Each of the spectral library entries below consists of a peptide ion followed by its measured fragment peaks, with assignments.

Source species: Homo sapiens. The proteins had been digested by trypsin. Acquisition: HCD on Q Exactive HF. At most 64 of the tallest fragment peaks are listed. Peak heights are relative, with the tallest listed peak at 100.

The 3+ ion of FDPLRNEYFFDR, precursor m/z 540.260
120.08 100 imm(F)
127.09 8
129.10 24
130.09 6
131.08 5
136.08 29 imm(Y)
143.12 6
147.11 8
155.08 5
159.08 12
169.13 8
173.13 7
175.09 6
175.12 29 y1
183.15 5 internal PL-CO
187.07 5
191.12 5
192.10 14
195.08 6
197.13 6
199.11 4
199.18 7
200.14 4
201.12 15
211.14 5 internal PL
217.10 18
219.08 9
219.11 4
227.10 8
227.21 4
228.13 5
229.12 5
235.11 17 a2
237.12 11
263.10 7 b2
341.22 5
356.15 8
373.20 6
437.21 12 y3
451.92 5
490.29 8
524.78 6
559.35 6
560.30 16
581.33 7
584.28 12 y4
609.83 7
610.33 7
630.31 5 y9++
677.37 5
678.34 4
678.84 67 y10++
680.39 6
717.38 7
731.44 6
747.34 6 y5
773.39 8 internal PLRNEY
807.41 9
852.44 6
881.51 5
882.52 10
885.51 8
920.49 6
1182.55 6 b9
Confidence in the match: high

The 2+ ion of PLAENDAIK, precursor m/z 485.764
70.06 2
70.07 100 imm(P)
72.08 7
74.06 5
78.75 2
84.04 4 imm(E-H2O)
84.08 19 imm(K-NH3)
86.10 63 imm(L/I)
101.07 2
102.05 2 imm(E)
110.10 2
120.08 12
123.12 3
129.10 10 y1-H2O
130.09 6 y1-NH3
136.08 4
147.11 11 y1
157.13 2 internal LA-CO
159.08 2
175.12 6
183.15 39 a2
183.17 3
185.13 2 internal LA
202.11 11
208.18 2
208.20 2
211.14 18 b2
212.14 2 b2 isotope
216.13 2
219.31 8
226.12 2
259.66 4
282.18 6 b3
284.18 6
285.18 4
301.11 2 internal NDA
331.24 3 y3
430.16 2
446.26 2 y4
501.20 4
501.28 3
515.35 2
518.31 16
541.40 2
543.35 7
552.58 2
560.30 3 y5
589.35 9
614.28 2
615.28 2
640.29 3 b6
656.43 9
683.34 3
689.34 4 y6
702.44 4
760.38 24 y7
799.47 8
873.46 16 y8
Confidence in the match: high

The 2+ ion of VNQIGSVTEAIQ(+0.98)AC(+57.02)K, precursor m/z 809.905
120.08 50
129.10 71 y1-H2O
130.09 16 y1-NH3
136.08 64
143.12 13
147.11 36 y1
159.09 32
169.13 20
171.11 14
175.12 35
186.12 13 a2
197.13 25
207.11 16
212.10 16
214.12 34 b2
214.15 21
218.15 13
228.10 13
242.15 14
243.11 27
244.16 27
260.08 13
303.23 13
307.14 18 y2
310.17 16
325.15 12 b3-NH3
342.18 100 b3
378.18 20 y3
493.27 14
507.22 24 y4
514.27 17
539.32 20
563.77 15
619.29 14
620.30 15 y5
651.36 16
691.34 17 y6
800.40 14
801.39 22 precursor-NH3++
801.85 12
806.37 18
820.39 19 y7
878.39 19
920.44 12
921.44 51 y8
922.42 17
1005.46 31
1020.50 13 y9
1029.48 15
1089.55 14
1104.57 25
1105.57 27
1107.53 21 y10
1126.54 46
1163.56 25
1164.56 97 y11
1203.65 15
1204.66 17
1223.68 32
1224.66 21
1235.55 12
1277.65 38 y12
1278.62 19
1301.70 33
Confidence in the match: high